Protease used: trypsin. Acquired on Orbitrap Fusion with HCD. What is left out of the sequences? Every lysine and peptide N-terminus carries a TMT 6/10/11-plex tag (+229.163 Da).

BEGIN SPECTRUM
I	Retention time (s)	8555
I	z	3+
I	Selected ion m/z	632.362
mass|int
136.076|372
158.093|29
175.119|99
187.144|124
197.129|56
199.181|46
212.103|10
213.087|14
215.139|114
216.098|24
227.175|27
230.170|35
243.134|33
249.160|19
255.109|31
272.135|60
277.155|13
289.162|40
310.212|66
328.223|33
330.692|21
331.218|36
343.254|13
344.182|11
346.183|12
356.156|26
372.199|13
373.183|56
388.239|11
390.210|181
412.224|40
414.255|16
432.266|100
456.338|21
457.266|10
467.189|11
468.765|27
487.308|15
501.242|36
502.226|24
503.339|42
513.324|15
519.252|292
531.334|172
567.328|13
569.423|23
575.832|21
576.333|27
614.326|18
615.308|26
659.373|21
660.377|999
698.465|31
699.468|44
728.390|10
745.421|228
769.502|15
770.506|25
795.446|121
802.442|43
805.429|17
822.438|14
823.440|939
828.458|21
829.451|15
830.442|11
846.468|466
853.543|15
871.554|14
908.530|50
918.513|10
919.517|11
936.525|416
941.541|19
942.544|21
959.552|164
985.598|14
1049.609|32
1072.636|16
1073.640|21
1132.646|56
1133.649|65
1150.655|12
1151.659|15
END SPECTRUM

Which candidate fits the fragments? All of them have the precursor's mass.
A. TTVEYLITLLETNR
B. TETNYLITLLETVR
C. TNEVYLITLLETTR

Answer A: TTVEYLITLLETNR. Matched b and y ions by option: 16 for A, 2 for B and 2 for C.

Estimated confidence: 99%
Peak identities: 175.119 y1, 289.162 y2, 390.210 y3, 519.252 y4, 745.421 y6, 846.468 y7, 959.552 y8, 1072.636 y9, 331.218 b1, 432.266 b2, 531.334 b3, 660.377 b4, 823.440 b5, 936.525 b6, 1049.609 b7, 1150.655 b8, 158.093 y1-NH3, 272.135 y2-NH3, 372.199 y3-H2O, 373.183 y3-NH3, 501.242 y4-H2O, 502.226 y4-NH3, 614.326 y5-H2O, 615.308 y5-NH3, 728.390 y6-NH3, 828.458 y7-H2O, 941.541 y8-H2O, 414.255 b2-H2O, 513.324 b3-H2O, 805.429 b5-H2O, 918.513 b6-H2O, 1132.646 b8-H2O, 503.339 a3, 795.446 a5, 908.530 a6, 187.144 internal-IT-CO, 197.129 internal-IT-H2O, 199.181 internal-LI-CO, 215.139 internal-IT, 216.098 internal-TN, 227.175 internal-LI, 243.134 internal-LE, 249.160 internal-YL-CO, 277.155 internal-YL, 310.212 internal-LIT-H2O, 328.223 internal-LIT, 344.182 internal-LET, 457.266 internal-TLLE, 136.076 immonium Y, 230.170 cleaved tag, 919.517 b6-H2O M+1, 942.544 y8-H2O M+1, 1073.640 y9 M+1, 1133.649 b8-H2O M+1, 1151.659 b8 M+1